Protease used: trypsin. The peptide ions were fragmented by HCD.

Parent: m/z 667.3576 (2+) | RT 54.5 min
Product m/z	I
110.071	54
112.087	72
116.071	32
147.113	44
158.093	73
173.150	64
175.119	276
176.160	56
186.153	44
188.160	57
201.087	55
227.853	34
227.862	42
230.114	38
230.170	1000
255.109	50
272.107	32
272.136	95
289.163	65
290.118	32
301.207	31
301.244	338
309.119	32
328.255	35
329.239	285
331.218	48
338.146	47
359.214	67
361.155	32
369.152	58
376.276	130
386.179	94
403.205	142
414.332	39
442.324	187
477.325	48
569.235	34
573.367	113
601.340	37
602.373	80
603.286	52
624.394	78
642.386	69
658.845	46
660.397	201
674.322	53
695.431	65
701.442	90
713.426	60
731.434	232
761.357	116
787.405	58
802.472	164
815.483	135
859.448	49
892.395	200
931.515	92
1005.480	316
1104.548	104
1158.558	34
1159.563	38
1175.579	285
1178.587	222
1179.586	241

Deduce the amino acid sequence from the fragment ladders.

For precursor m/z 667.3576 and charge 2+: neutral mass 1332.701 Da.

y series, read from the C-terminus, starting from water plus a proton (19.018):
y1 175.119: +156.101 = R
y2 289.163: +114.044 = N
y3 403.205: +114.042 = N
y5 603.286: +200.081 = a gap that could be A + E
y6 674.322: +71.036 = A
y7 761.357: +87.035 = S
y8 892.395: +131.038 = M
y9 1005.480: +113.085 = L/I
Last y -> MH+ (whole peptide): 328.23 = V with the terminal +229.16

b series, N-terminal residue first, counted from a proton (1.007):
b1 329.239: +328.232 = V with the terminal +229.16
b2 442.324: +113.085 = L/I
b3 573.367: +131.043 = M
b4 660.397: +87.030 = S
b5 731.434: +71.037 = A
b6 802.472: +71.038 = A
b7 931.515: +129.043 = E
Difference between MH+ less water and the last b ion: 384.18 = a stretch that the mass alone does not identify

The match is [+229.1629]-VIMSAAENNR (calculated mass 1332.702 Da). Caveat: nothing in these steps tells L from I.

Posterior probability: 0.99
Assignments: y1 175.119, y2 289.163, y3 403.205, y5 603.286, y6 674.322, y7 761.357, y8 892.395, y9 1005.480, b1 329.239, b2 442.324, b3 573.367, b4 660.397, b5 731.434, b6 802.472, b7 931.515, y1-NH3 158.093, y2-NH3 272.136, y3-NH3 386.179, b4-H2O 642.386, b5-H2O 713.426, a1 301.244, a2 414.332, precursor-NH3++ 658.845, int AE 201.087, int SAA 230.114, int MSA-H2O 272.107, int MSA 290.118, int MSAA 361.155, imm R-NH3 112.087, cleaved tag 230.170